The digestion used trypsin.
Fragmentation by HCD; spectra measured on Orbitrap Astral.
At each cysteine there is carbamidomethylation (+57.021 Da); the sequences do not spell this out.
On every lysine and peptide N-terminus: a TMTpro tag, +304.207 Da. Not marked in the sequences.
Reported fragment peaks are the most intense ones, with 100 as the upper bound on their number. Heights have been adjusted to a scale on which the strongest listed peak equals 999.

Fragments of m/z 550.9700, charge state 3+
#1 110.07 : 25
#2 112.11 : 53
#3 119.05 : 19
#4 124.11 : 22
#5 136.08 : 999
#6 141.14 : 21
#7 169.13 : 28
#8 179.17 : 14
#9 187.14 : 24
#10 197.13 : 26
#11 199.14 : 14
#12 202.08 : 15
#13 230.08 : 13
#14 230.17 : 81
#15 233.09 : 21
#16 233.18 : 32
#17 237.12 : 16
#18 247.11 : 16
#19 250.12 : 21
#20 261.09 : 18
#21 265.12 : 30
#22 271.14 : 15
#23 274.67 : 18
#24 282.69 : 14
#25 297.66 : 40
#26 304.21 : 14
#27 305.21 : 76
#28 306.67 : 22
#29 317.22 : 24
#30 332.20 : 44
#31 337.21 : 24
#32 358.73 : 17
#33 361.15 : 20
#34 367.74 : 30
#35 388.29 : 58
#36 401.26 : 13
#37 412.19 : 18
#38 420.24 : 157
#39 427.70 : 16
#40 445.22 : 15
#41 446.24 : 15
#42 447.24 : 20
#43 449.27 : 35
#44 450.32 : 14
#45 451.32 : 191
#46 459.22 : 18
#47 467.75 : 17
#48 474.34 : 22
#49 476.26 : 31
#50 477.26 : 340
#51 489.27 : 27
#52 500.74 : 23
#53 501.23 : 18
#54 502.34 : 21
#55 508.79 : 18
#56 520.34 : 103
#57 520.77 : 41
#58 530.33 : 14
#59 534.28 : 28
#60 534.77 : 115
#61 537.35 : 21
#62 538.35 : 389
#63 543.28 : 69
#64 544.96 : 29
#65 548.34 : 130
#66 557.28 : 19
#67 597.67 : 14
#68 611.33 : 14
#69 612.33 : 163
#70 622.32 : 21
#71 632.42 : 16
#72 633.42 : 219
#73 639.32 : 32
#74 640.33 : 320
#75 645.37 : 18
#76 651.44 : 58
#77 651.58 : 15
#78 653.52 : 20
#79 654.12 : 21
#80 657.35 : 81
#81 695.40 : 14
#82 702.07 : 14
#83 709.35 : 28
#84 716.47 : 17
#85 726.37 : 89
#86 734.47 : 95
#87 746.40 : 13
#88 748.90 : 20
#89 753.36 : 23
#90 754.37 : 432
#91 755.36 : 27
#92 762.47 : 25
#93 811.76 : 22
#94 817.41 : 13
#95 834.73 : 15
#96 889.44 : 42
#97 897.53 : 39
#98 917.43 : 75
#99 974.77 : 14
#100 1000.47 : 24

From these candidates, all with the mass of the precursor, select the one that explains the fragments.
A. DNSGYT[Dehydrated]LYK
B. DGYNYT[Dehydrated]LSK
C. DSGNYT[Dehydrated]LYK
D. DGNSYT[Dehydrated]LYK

Answer: B, DGYNYT[Dehydrated]LSK.

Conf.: 90%
Annotation:
136.08	Y immonium
169.13	int(T[Dehydrated]L-CO)
197.13	int(T[Dehydrated]L)
247.11	int(YT[Dehydrated])
305.21	intact tag
317.22	y3-H2O++
358.73	y4-H2O++
361.15	int(NYT[Dehydrated])
367.74	y4++
420.24	b1
449.27	y5++
451.32	y1
477.26	b2
520.34	y2-H2O
538.35	y2
544.96	parent-H2O+++
612.33	a3
622.32	b3-H2O
633.42	y3-H2O
640.33	b3
651.44	y3
716.47	y4-H2O
726.37	a4
734.47	y4
754.37	b4
889.44	a5
897.53	y5
917.43	b5
1000.47	b6